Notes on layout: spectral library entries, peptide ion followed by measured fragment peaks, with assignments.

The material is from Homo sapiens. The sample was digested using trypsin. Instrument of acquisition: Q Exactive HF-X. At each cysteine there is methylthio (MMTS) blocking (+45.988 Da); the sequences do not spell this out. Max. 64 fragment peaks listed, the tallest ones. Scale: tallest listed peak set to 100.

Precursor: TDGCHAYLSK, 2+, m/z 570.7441
104.89	7	?
110.07	13	immonium H
112.47	8	?
129.10	30	y1-H2O
130.09	22	y1-NH3
136.07	30	immonium Y
147.11	28	y1
156.81	9	?
171.08	15	?
179.74	9	?
207.11	21	internal-AY-CO
214.12	40	?
216.13	15	y2-H2O
226.79	100	?
234.14	31	y2
235.11	22	internal-AY
270.49	8	?
274.10	11	b3
302.81	9	?
347.23	12	y3
462.70	32	y8^2+
510.29	16	y4
567.74	10	?
581.33	18	y5
631.19	11	b6
718.40	11	y6
794.26	13	b7
828.45	27	?
836.44	10	?
906.48	14	?
924.40	14	y8
1078.99	9	?
Estimated confidence: 0.99

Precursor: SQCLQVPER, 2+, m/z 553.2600
105.07	58	?
147.11	12	?
158.71	10	?
162.49	10	?
169.48	11	?
181.06	36	?
195.22	10	?
199.07	16	b2-NH3
216.10	80	b2
229.51	13	?
230.11	22	?
302.81	23	?
356.05	10	?
365.09	22	b3
401.21	28	y3
500.28	17	y4
519.28	16	?
628.34	38	y5
703.39	17	?
741.42	16	y6
876.45	24	?
890.42	100	y7
891.45	74	?
Estimated confidence: 0.99